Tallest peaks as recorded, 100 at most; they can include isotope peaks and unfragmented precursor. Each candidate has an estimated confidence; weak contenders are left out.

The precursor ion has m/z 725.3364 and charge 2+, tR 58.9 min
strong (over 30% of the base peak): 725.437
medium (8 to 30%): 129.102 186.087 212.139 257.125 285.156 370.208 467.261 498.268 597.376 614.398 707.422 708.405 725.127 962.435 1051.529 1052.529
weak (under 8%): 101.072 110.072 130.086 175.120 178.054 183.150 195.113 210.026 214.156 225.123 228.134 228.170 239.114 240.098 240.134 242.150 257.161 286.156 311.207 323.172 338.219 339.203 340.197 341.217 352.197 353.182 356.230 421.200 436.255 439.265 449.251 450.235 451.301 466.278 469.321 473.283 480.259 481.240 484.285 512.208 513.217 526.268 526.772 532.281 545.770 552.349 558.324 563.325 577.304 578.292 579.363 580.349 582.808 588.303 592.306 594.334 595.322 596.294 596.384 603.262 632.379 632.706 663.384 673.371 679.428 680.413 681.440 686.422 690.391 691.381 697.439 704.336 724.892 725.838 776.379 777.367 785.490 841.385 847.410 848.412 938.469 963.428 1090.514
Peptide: [Acetyl]-TDTKDAGMDAVQR
Reliability: probable, 90%
Modified residues: acetylation on the N-terminus | Chemical formula: C57H96N18O24S | Monoisotopic mass: 1448.6566 Da | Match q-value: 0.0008 | Residues whose order the peaks leave open: T1-D2, G7-M8, A10-Q12
Fragment assignments: 962.44 (y9); 847.41 (y8); 776.38 (y7); 596.29 (y11++); 101.07 (imm(Q)); 473.28 (y4); 545.77 (y10++); 175.12 (y1); 603.26 (b5); 848.41 (y8 M+1); 588.30 (y5)

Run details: Sample organism: Arabidopsis thaliana. The sample: strain: Col-0; material: flower buds. Digest: trypsin. Instrument used: Q Exactive.